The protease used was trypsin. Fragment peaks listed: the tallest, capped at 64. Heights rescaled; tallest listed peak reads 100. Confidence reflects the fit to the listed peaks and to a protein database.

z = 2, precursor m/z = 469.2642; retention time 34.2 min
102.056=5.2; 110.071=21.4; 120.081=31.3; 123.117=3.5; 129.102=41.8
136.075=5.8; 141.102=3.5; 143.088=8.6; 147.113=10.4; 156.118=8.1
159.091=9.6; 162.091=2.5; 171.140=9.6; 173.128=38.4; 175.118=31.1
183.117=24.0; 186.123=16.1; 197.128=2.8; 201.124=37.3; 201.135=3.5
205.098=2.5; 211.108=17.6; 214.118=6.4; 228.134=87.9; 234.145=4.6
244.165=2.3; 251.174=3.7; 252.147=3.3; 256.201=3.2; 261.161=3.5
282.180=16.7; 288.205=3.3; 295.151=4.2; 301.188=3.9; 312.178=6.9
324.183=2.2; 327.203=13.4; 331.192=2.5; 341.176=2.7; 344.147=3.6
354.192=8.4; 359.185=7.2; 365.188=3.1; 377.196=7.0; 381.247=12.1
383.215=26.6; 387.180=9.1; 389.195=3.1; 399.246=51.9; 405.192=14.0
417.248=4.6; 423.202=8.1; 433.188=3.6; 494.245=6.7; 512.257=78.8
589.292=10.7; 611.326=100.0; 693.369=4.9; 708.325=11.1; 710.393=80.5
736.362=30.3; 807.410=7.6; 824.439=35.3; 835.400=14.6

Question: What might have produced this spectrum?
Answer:
#1 LNVVEAHR - 0.99

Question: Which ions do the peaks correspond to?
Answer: 102.056 imm E; 110.071 imm H; 175.118 y1; 186.123 int. NV-CO; 211.108 b2-NH3; 214.118 int. NV; 228.134 b2; 295.151 y2-NH3; 312.178 y2; 327.203 b3; 383.215 y3; 494.245 y4-H2O; 512.257 y4; 611.326 y5; 693.369 y6-NH3; 710.393 y6; 807.410 y7-NH3; 824.439 y7

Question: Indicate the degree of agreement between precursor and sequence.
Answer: m/z (calc) = 469.2643; error = -0.3 ppm.

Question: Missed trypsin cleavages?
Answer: The peptide contains none.

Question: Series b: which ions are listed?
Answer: b2 and b3.

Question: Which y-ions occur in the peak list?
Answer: y1, y2, y3, y4, y5, y6 and y7.